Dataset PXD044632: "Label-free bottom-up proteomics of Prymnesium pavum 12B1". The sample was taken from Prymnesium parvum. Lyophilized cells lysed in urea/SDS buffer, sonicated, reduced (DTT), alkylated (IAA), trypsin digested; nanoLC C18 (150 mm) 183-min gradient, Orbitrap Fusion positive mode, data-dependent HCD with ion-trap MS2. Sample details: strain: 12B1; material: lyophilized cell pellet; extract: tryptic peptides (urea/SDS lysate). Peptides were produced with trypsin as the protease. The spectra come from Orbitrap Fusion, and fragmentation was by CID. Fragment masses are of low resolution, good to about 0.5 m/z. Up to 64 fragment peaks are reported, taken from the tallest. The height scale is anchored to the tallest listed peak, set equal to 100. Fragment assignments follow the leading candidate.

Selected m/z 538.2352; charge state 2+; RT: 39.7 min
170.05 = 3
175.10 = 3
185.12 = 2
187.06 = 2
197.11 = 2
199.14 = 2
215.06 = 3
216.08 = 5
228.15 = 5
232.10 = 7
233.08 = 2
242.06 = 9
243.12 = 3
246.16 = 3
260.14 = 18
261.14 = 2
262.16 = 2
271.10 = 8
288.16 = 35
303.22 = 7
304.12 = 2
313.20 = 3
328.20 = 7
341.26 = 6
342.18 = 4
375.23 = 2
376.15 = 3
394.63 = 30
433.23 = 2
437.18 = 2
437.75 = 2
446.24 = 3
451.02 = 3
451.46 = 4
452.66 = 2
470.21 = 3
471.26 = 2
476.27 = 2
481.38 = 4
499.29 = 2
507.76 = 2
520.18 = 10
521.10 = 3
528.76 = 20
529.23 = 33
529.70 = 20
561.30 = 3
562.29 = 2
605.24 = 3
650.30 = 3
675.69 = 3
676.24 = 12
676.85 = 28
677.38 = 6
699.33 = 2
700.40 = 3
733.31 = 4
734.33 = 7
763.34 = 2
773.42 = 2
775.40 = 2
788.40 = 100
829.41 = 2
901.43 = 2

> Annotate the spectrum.
* 175.10 = y1
* 433.23 = y3
* 788.40 = y6
* 394.63 = y6++
* 288.16 = b2
* 901.43 = b7
* 271.10 = b2-NH3
* 260.14 = a2
* 529.23 = p-H2O++

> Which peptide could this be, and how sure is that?
WTPEEEER [0.99]